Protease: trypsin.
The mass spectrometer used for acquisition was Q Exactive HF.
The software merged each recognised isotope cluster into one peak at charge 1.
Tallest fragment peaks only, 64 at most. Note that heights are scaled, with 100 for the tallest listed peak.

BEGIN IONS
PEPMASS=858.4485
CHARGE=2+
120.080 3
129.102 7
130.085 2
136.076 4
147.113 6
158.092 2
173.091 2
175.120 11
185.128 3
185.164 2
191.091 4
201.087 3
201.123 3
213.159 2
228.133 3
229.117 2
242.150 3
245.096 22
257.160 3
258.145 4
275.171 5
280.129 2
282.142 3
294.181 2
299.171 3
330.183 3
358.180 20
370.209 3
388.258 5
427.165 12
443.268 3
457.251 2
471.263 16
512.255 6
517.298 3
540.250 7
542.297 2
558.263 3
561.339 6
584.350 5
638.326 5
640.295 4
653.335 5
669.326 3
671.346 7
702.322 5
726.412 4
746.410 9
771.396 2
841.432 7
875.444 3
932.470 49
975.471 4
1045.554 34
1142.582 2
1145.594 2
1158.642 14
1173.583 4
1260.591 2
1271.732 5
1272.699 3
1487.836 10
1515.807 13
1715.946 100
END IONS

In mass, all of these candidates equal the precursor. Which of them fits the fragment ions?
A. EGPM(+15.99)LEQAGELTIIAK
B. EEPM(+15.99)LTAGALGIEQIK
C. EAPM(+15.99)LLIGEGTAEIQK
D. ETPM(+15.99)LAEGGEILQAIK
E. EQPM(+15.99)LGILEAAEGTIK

C. The b and y ions that match come to 1 for A, 3 for B, 15 for C, 1 for D and 1 for E.

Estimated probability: 0.99
Marked peaks: y(1)-H2O 129.102, y(1)-NH3 130.085, y(1) 147.113, a(2) 173.091, b(2) 201.087, y(2)-H2O 257.160, y(2)-NH3 258.145, y(2) 275.171, b(3)-H2O 280.129, internal PM(+15.99)L 358.180, y(3) 388.258, b(4)-H2O 427.165, internal PM(+15.99)LL 471.263, y(4) 517.298, b(5)-H2O 540.250, b(5) 558.263, internal PM(+15.99)LLI 584.350, b(6)-H2O 653.335, b(6) 671.346, y(7) 746.410, b(8) 841.432, y(8) 875.444, y(9) 932.470, y(10) 1045.554, y(11) 1158.642, y(12) 1271.732, y(14) 1515.807